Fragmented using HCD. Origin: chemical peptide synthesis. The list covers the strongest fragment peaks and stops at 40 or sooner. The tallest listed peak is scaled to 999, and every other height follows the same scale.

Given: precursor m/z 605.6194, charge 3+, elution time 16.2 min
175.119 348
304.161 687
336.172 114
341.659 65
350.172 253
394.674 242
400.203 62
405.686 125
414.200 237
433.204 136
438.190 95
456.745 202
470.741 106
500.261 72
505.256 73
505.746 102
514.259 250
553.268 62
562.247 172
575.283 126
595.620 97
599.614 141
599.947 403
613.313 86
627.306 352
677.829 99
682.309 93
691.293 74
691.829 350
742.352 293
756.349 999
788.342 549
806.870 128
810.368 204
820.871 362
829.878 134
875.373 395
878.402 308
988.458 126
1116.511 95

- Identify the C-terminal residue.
  R, arginine.

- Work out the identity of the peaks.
  - y1 +R, 175.12
- y2 +E, 304.16
- y3 +E, 433.20
- y4 +E, 562.25
- y5 +E, 691.29
- y6 +P, 788.34
- y6++, 394.67
- y7 +S, 875.37
- y7++, 438.19
- y8 +I, 988.46
- y9 +Q, 1116.51
- y13++, 829.88
- b5++, 350.17
- b6++ +Q, 414.20
- b7++ +I, 470.74
- b8++ +S, 514.26
- b10++ +PE, 627.31
- b11++ +E, 691.83
- b12++ +E, 756.35
- b13++ +E, 820.87
- b4-NH3, 553.27
- b5-NH3, 682.31
- b5-NH3++, 341.66
- b6-NH3, 810.37
- b6-NH3++, 405.69
- b8-H2O++, 505.26
- b8-NH3++, 505.75
- precursor-H2O+++, 599.61
- precursor-NH3+++, 599.95

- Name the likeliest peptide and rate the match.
  RRPC[Carbamidomethyl]EQISPEEEER [very strong, 99%]

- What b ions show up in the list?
  b5, b6, b7, b8, b10, b11, b12 and b13.

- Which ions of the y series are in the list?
  y1, y2, y3, y4, y5, y6, y7, y8, y9 and y13.

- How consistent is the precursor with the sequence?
  Theory gives m/z 605.6198; the error is then -0.7 ppm.

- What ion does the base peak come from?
  That peak, m/z 756.349, is b12++: the first 12 residues (RRPCEQISPEEE), charge 2+.